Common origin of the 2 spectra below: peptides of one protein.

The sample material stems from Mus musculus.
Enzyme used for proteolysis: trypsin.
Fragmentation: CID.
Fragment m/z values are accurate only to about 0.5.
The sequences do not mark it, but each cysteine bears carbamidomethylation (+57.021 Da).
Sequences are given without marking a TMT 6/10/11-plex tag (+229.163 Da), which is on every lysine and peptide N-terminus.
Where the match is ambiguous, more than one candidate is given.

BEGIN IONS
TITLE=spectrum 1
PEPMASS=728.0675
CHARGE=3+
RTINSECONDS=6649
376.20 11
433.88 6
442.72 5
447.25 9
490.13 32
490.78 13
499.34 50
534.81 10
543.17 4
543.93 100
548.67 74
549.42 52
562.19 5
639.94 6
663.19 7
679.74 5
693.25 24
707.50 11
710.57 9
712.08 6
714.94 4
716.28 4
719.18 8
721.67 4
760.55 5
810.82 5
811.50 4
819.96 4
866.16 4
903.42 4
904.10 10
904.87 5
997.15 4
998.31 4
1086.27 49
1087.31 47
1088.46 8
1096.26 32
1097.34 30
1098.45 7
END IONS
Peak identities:
mz,ion
376.20,y1
447.25,y2
562.19,y3
663.19,y4
1086.27,y7
543.93,y7^2
693.25,y10^2
499.34,b7^2
1096.26,b8
548.67,b8^2
810.82,b12^2
904.10,b14^2
534.81,y7-18^2
490.13,b7-18^2
543.17,a3
Best hit: MLPPESLVPYYTDAK
ID confidence: 0.99

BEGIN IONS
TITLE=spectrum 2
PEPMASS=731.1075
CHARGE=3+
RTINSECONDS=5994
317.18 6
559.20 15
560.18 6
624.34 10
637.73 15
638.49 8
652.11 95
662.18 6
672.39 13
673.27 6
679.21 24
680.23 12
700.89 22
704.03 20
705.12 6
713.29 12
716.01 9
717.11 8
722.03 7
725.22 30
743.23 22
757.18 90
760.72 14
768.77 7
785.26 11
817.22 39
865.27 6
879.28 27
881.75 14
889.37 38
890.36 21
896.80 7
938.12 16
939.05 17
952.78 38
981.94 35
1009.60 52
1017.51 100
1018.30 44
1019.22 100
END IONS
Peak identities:
mz,ion
679.21,y5
889.37,y7
624.34,y8^2
704.03,y9^2
760.72,y10^2
817.22,y11^2
881.75,y12^2
938.12,y13^2
317.18,b1
559.20,b3
672.39,b4
785.26,b5
652.11,b7^2
700.89,b8^2
757.18,b9^2
879.28,b11^2
952.78,b12^2
1009.60,b13^2
662.18,y5-17
725.22,precursor-18^3
560.18,b3 iso1
673.27,b4 iso1
680.23,y5 iso1
890.36,y7 iso1
Best hit: SLEILCKPIPFFLR
ID confidence: 0.99

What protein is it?
Large ribosomal subunit protein uL15m (Mrpl15, Q9CPR5).

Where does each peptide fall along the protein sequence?
SLEILCKPIPFFLR (182-195), MLPPESLVPYYTDAK (203-217).

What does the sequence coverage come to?
29 of its 295 residues (10%).